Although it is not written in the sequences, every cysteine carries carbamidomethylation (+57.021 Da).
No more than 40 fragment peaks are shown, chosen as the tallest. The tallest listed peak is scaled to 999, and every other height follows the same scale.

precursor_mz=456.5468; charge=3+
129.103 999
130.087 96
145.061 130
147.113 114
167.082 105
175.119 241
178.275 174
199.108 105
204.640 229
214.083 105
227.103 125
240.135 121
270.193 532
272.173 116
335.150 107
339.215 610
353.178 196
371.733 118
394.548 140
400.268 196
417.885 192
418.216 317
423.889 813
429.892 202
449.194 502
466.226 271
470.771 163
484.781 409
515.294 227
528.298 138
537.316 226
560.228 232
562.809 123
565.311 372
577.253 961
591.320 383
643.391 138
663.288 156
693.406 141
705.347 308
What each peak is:
mz,ion
175.119,y(1)
335.150,y(2)
449.194,y(3)
577.253,y(4)
705.347,y(5)
353.178,y(5)(2+)
466.226,y(7)(2+)
270.193,b(2)
663.288,b(5)
560.228,y(4)-17
339.215,b(3)-98
565.311,b(5)-98
693.406,b(6)-98
423.889,precursor-98(3+)
199.108,internal PE-28
227.103,internal PE
First choice: RLS(+79.97)PEKQNCR
Certainty: near certain
Mods: phosphorylation on S3; Mass error: +0.6 ppm; Matched intensity: 52%; Observed mass: 1366.619 Da; Order not fixed by the main ion series: R1-L2, P4-E5

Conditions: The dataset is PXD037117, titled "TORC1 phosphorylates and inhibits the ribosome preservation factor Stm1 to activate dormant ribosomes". Species in the dataset: Saccharomyces cerevisiae and Homo sapiens. Sample conditions: extract: phosphopeptides (Fe(III)-IMAC enrichment). Spectra from Orbitrap Fusion Lumos.